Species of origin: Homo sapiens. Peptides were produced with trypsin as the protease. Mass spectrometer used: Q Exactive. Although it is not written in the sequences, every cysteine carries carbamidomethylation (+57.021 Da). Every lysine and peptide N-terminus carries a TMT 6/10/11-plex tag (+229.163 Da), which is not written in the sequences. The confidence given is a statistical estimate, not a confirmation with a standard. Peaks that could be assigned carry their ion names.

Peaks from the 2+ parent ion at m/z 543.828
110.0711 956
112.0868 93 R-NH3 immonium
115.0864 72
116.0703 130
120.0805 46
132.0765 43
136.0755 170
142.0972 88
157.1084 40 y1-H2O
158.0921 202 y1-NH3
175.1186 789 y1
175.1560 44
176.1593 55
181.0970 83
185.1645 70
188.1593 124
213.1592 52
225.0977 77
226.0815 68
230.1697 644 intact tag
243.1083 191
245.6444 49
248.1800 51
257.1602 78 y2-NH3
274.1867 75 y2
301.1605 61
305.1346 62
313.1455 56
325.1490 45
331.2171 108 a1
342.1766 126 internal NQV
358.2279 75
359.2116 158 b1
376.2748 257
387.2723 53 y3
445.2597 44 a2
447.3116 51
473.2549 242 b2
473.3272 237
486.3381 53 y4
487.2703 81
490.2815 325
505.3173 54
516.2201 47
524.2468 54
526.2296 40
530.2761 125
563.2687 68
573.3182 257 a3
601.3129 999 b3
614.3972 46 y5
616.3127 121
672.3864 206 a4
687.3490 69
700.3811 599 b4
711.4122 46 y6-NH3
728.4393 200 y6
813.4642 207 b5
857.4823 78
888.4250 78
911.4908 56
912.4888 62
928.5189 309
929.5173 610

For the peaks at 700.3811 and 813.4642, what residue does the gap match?
Peak-to-peak difference 113.0831; matches leucine or isoleucine (L/I), residue mass 113.0841.

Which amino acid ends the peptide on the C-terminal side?
Arginine (R).

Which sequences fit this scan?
{"ENQVIVR": "secure"}